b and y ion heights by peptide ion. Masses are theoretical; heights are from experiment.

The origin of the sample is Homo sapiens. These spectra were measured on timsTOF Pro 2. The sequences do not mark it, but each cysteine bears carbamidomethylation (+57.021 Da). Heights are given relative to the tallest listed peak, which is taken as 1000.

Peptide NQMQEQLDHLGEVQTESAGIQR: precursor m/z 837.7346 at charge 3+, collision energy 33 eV
  243.1088 / 381 b2
  303.1775 / 353 y2
  316.1797 / 540 y6^2+
  374.1493 / 417 b3
  416.2616 / 489 y3
  431.2249 / 468 y8^2+
  473.2831 / 684 y4
  495.2542 / 964 y9^2+
  502.2079 / 460 b4
  544.3202 / 173 y5
  544.7884 / 158 y10^2+
  562.7431 / 770 b9^2+
  609.3097 / 417 y11^2+
  619.2852 / 353 b10^2+
  631.2504 / 475 b5
  631.3522 / 338 y6
  637.8204 / 259 y12^2+
  647.7959 / 892 b11^2+
  712.3171 / 439 b12^2+
  759.3090 / 640 b6
  760.3948 / 353 y7
  761.8514 / 583 b13^2+
  762.8919 / 281 y14^2+
  820.4053 / 353 y15^2+
  825.8807 / 381 b14^2+
  861.4424 / 511 y8
  872.3931 / 353 b7
  876.4045 / 345 b15^2+
  876.9474 / 237 y16^2+
  940.9258 / 381 b16^2+
  940.9767 / 425 y17^2+
  984.4418 / 576 b17^2+
  987.4200 / 503 b8
  989.5010 / 446 y9
  1005.4980 / 540 y18^2+
  1019.9604 / 324 b18^2+
  1048.4711 / 439 b19^2+
  1069.5272 / 1000 y19^2+
  1088.5695 / 324 y10
  1105.0132 / 777 b20^2+
  1135.0475 / 784 y20^2+
  1169.0425 / 266 b21^2+
  1217.6121 / 432 y11
  1274.6335 / 439 y12
  1294.5845 / 223 b11
  1387.7175 / 173 y13
  1423.6271 / 388 b12

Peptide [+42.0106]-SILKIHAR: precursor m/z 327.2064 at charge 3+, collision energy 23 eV
  246.1561 / 236 y2
  248.6532 / 370 y4^2+
  312.7007 / 409 y5^2+
  356.2180 / 272 b3
  369.2427 / 167 y6^2+
  383.2150 / 1000 y3
  425.7847 / 185 y7^2+
  496.2990 / 782 y4
  597.3970 / 149 b5
  624.3940 / 901 y5
  737.4781 / 433 y6

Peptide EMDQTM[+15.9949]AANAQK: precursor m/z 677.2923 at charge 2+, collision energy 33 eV
  261.0904 / 656 b2
  275.1714 / 384 y2
  346.2085 / 258 y3
  376.1173 / 324 b3
  460.2514 / 596 y4
  504.1759 / 199 b4
  531.2885 / 497 y5
  602.3256 / 887 y6
  605.2236 / 437 b5
  749.3610 / 437 y7
  752.2590 / 179 b6
  823.2961 / 364 b7
  850.4088 / 1000 y8
  894.3332 / 199 b8
  978.4673 / 252 y9
  1008.3761 / 384 b9
  1079.4132 / 73 b10
  1093.4943 / 749 y10
  1207.4718 / 73 b11

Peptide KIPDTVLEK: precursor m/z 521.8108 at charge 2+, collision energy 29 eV
  276.1554 / 74 y2
  389.2395 / 110 y3
  454.2660 / 88 b4
  488.3079 / 58 y4
  555.3137 / 62 b5
  589.3555 / 120 y5
  654.3821 / 65 b6
  704.3825 / 154 y6
  767.4662 / 62 b7
  801.4352 / 1000 y7
  896.5088 / 29 b8
  914.5193 / 71 y8

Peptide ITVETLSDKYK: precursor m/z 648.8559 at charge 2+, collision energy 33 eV
  310.1761 / 561 y2
  314.2074 / 241 b3
  438.2711 / 561 y3
  443.2500 / 595 b4
  544.2977 / 198 b5
  553.2980 / 612 y4
  640.3301 / 466 y5
  744.4138 / 190 b7
  753.4141 / 543 y6
  854.4618 / 724 y7
  859.4407 / 95 b8
  983.5044 / 595 y8
  987.5357 / 224 b9
  1082.5729 / 1000 y9
  1150.5990 / 474 b10
  1183.6205 / 715 y10

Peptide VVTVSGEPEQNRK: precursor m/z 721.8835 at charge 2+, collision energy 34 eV
  300.1918 / 706 b3
  303.2139 / 288 y2
  399.2602 / 281 b4
  417.2568 / 614 y3
  486.2922 / 242 b5
  545.3154 / 379 y4
  672.3563 / 314 b7
  674.3580 / 65 y5
  771.4108 / 1000 y6
  900.4534 / 255 y7
  957.4749 / 680 y8
  1026.5103 / 72 b10
  1044.5068 / 314 y9
  1140.5531 / 131 b11
  1143.5753 / 157 y10
  1244.6229 / 301 y11
  1296.6543 / 78 b12

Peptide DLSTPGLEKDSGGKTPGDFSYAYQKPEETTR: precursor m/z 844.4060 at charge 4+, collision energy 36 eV
  316.1503 / 477 b3
  417.1980 / 523 b4
  506.2569 / 78 y4
  572.2800 / 469 b11^2+
  635.2995 / 539 y5
  732.3522 / 1000 y6
  743.8728 / 414 b15^2+
  810.3887 / 367 y13^2+
  813.3989 / 617 b8
  860.4472 / 297 y7
  878.4234 / 78 b18^2+
  941.4938 / 492 b9
  944.9392 / 539 y16^2+
  988.5058 / 305 y8
  995.4631 / 484 y17^2+
  995.4736 / 328 b20^2+
  1056.5208 / 344 b10
  1059.5105 / 250 y18^2+
  1077.0052 / 336 b21^2+
  1112.5238 / 352 b22^2+
  1143.5529 / 391 b11
  1151.5691 / 500 y9
  1194.0555 / 352 b23^2+
  1217.5615 / 500 y22^2+
  1222.6062 / 78 y10
  1257.5957 / 180 b13
  1258.0848 / 625 b24^2+

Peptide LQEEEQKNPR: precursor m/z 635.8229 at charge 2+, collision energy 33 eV
  242.1499 / 455 b2
  272.1717 / 943 y2
  371.1925 / 830 b3
  386.2146 / 773 y3
  514.3096 / 886 y4
  642.3682 / 534 y5
  757.3363 / 398 b6
  771.4108 / 636 y6
  885.4312 / 227 b7
  900.4534 / 1000 y7
  999.4742 / 250 b8
  1029.4960 / 807 y8
  1157.5546 / 125 y9

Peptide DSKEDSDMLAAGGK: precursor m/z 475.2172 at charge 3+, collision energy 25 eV
  204.1343 / 720 y2
  261.1557 / 515 y3
  332.1928 / 788 y4
  403.2299 / 1000 y5
  454.6687 / 462 b8^2+
  460.2038 / 379 b4
  516.3140 / 803 y6
  575.2308 / 614 b5
  611.2926 / 250 y12^2+
  647.3545 / 348 y7
  662.2628 / 477 b6
  762.3815 / 189 y8
  777.2897 / 432 b7
  908.3302 / 500 b8